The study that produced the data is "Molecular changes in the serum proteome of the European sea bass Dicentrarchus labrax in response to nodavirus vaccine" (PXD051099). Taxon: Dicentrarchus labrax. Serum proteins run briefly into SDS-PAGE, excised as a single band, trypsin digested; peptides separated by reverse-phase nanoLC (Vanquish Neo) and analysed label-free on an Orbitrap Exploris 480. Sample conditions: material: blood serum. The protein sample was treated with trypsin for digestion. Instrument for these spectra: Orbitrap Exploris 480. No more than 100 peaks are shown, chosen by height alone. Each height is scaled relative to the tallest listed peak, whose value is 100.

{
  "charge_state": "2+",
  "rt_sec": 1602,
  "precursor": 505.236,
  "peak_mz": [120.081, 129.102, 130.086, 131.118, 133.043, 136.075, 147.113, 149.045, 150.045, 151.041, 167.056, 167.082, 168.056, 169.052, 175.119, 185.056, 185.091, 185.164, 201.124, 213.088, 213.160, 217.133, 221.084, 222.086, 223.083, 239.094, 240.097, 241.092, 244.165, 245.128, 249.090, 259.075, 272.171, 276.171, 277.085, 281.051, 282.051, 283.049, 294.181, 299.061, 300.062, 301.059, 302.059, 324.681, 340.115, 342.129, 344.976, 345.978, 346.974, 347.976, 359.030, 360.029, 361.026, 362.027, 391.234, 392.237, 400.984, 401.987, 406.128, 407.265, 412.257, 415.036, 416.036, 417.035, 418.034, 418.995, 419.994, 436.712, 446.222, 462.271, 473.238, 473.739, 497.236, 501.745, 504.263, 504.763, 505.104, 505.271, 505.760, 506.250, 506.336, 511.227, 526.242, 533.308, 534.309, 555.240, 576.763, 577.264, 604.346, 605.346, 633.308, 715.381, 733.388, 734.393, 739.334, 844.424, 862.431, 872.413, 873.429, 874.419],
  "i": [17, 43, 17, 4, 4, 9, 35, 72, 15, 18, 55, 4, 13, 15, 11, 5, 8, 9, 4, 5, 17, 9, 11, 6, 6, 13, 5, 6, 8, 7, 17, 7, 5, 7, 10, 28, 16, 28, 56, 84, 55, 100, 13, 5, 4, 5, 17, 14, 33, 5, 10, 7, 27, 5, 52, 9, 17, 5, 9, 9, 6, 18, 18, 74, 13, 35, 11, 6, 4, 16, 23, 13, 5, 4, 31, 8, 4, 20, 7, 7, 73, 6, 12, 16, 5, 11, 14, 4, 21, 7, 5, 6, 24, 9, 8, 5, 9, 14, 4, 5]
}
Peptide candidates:
1. M(+15.99)EEAAAPFK, 0.99
PTMs: oxidation on M1
Chemical formula: C44H68N10O15S
Theoretical neutral mass: 1008.4586 Da
Matched intensity: 27%
From protein: Complement component c3b, tandem duplicate 1 (LOC127354096, A0A8C4GSL5)
Position in protein: 1364-1372
Measured neutral mass: 1008.457 Da
Order taken from the database: none
Explained peaks: 294.181 is y2 | 391.234 is y3 | 129.102 is y1-H2O | 147.113 is y1 | 733.388 is y7 | 473.238 is prec-CH4SO(2+) | 604.346 is y6 | 120.081 is immonium F | 130.086 is y1-NH3 | 249.090 is a2 | 533.308 is y5 | 462.271 is y4 | 473.739 is prec-CH4SO(2+)+i | 555.240 is b6-CH4SO | 277.085 is b2 | 392.237 is y3+i | 406.128 is b3 | 862.431 is y8 | 734.393 is y7+i | 259.075 is b2-H2O | 276.171 is y2-H2O | 605.346 is y6+i | 715.381 is y7-H2O | 342.129 is b3-CH4SO | 534.309 is y5+i | 844.424 is y8-H2O | 213.088 is b2-CH4SO